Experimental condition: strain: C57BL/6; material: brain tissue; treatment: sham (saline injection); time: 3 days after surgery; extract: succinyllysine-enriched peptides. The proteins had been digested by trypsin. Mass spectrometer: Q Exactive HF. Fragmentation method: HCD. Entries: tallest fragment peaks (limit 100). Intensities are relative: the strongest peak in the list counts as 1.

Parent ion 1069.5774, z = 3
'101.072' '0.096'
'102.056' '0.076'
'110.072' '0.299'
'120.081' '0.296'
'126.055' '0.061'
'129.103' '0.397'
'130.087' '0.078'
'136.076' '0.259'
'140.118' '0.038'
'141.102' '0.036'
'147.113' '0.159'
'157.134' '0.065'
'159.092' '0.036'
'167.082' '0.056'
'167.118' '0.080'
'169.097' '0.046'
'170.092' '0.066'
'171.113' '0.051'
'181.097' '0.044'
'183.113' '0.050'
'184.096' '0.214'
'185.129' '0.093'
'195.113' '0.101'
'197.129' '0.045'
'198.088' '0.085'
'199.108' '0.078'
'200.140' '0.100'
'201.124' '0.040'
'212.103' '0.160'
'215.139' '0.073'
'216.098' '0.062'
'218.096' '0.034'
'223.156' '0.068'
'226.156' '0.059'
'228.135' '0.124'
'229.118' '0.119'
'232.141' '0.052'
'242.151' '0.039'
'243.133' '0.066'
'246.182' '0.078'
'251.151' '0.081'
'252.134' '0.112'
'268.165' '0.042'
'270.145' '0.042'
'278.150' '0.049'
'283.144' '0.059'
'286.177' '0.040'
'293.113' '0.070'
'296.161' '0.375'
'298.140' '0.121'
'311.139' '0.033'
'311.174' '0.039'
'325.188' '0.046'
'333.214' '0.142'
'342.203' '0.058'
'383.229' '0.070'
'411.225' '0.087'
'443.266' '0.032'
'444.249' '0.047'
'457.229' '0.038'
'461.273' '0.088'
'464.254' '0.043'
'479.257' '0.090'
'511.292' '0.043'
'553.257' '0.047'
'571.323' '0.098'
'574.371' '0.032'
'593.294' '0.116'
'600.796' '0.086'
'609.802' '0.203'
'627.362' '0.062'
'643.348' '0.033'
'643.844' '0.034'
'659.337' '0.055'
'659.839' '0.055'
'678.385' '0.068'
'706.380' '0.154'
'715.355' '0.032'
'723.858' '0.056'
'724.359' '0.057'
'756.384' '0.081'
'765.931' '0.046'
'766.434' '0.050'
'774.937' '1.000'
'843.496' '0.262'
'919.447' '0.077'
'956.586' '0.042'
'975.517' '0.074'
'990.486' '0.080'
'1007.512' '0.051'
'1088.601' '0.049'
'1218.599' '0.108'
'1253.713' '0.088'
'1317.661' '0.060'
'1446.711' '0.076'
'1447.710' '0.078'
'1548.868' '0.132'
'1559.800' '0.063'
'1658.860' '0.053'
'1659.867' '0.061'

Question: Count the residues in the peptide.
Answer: The peptide has 28 residues.

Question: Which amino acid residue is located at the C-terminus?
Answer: K (lysine).

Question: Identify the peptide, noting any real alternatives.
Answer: LATFWHYAK[Succinyl]VELVPPTPAEIPTAIQSVK
ID confidence: secure
Next best: none

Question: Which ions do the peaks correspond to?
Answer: 774.94 y(15)^2+, 129.10 y(1)-H2O, 296.16 internal-PPT, 110.07 imm(H), 120.08 imm(F), 843.50 y(8), 136.08 imm(Y), 609.80 b(9)^2+, 147.11 y(1), 333.21 y(3), 1548.87 y(15), 298.14 internal-PAE, 229.12 internal-VE, 593.29 internal-PPTPAE, 252.13 internal-TPA-H2O, 1218.60 b(9), 195.11 internal-PP, 101.07 imm(Q), 185.13 b(2), 1253.71 y(12), 461.27 y(4), 411.23 internal-PAEI, 600.80 b(9)-H2O^2+, 198.09 internal-QS-H2O, 756.38 b(6), 167.12 b(2)-H2O, 990.49 b(8), 1447.71 b(11) isotope, 246.18 y(2), 199.11 internal-PT, 130.09 y(1)-NH3, 919.45 b(7), 1446.71 b(11), 102.06 imm(E), 215.14 internal-EL-CO, 383.23 internal-IPTA, 243.13 internal-EL, 157.13 a(2), 1559.80 b(12), 216.10 internal-QS, 627.36 y(12)^2+, 1659.87 b(13) isotope, 1317.66 b(10), 342.20 internal-VEL, 724.36 b(11)^2+ isotope, 723.86 b(11)^2+, 659.84 b(10)^2+ isotope, 659.34 b(10)^2+, 1658.86 b(13), 171.11 internal-PT-CO, 766.43 y(15)-H2O^2+ isotope, 278.15 internal-PPT-H2O, 444.25 y(4)-NH3, 169.10 internal-PA, 765.93 y(15)-H2O^2+, 197.13 internal-VP, 181.10 internal-PT-H2O, 464.25 internal-PPTPA, 511.29 internal-PTAIQ, 270.15 internal-TPA, 268.17 b(3)-H2O, 956.59 y(9), 201.12 internal-VE-CO, 286.18 b(3), 242.15 internal-IQ, 457.23 internal-K[Succinyl]VE, 141.10 internal-PA-CO, 159.09 imm(W), 443.27 y(4)-H2O

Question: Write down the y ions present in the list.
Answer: y1, y2, y3, y4, y8, y9, y12 and y15.

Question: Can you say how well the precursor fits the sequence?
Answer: Calc. m/z 1069.5761, error +1.3 ppm.

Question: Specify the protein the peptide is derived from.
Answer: ATP synthase F(0) complex subunit g, mitochondrial (Atp5mg, Q9CPQ8), residues 27 to 54.